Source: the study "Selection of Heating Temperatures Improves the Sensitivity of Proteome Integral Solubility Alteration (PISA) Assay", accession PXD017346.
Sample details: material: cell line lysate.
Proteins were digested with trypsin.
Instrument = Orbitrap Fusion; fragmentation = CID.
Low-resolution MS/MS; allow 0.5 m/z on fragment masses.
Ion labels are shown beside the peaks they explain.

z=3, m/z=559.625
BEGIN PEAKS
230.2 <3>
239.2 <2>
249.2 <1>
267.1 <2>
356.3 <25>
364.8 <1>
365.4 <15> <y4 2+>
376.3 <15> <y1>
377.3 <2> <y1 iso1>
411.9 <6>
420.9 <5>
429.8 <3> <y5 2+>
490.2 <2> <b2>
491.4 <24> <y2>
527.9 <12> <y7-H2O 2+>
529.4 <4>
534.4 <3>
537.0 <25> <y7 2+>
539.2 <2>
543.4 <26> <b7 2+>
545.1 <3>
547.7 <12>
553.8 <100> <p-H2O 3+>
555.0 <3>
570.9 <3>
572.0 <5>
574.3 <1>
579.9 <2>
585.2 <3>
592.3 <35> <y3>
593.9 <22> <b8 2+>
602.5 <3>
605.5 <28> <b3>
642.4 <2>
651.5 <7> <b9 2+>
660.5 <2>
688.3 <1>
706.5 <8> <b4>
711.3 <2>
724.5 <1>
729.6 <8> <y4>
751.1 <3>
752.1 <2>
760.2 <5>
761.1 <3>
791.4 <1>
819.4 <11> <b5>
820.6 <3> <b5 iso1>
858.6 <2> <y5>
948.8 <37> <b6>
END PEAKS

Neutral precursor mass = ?
Result 1675.853 Da; calc: (m/z − 1.00728) × 3.

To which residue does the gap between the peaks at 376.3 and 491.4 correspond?
The spacing comes out at 115.1. That corresponds to aspartate (D), residue mass 115.0.

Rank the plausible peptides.
1. [+229.1629]-MEDTLEHTDK[+229.1629], very high

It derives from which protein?
A-kinase anchor protein 12 (AKAP12, Q02952), residues 1239 to 1248.

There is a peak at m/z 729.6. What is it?
The ion y4 accounts for m/z 729.6: the last 4 residues (HTDK), charge 1+.